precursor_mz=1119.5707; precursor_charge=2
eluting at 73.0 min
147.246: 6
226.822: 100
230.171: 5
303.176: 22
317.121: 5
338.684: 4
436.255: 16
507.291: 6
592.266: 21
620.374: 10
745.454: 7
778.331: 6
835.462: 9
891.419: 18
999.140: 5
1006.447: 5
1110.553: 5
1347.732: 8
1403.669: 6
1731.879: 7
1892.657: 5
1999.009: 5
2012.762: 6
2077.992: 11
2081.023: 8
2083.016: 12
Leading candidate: [+304.2071]-MALGGTGVQLDIADSSDGAR - strong, 90%
Calculated monoisotopic mass: 2237.1283 Da; Precursor mass error: -0.6 ppm; Explained intensity: 43%; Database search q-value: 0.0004; Protein's organism: Bdellovibrio bacteriovorus; Order taken from the database: G4-T6, G7-L10, A13-D14, S15-D17, G18-R20
Peak identities:
* 303.176 = y3
* 592.266 = y6
* 891.419 = y9
* 436.255 = b1
* 620.374 = b3
* 835.462 = b6
* 1347.732 = b11
* 1731.879 = y18
* 507.291 = b2
* 778.331 = y8
* 1403.669 = y14
* 1006.447 = y10
* 1110.553 = precursor-H2O^2

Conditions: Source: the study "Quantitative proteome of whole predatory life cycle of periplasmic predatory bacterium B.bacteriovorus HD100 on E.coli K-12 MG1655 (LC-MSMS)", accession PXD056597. Sample from Bdellovibrio bacteriovorus HD100. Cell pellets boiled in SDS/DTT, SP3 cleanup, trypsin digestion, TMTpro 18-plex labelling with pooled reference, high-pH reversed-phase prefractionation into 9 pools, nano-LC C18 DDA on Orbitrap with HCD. Sample conditions: strain: HD100 and K-12 MG1655; material: cell pellet; genotype: wild type; medium: Ca/HEPES buffer. Proteins were subjected to digestion with trypsin. Instrument | Orbitrap Fusion Lumos.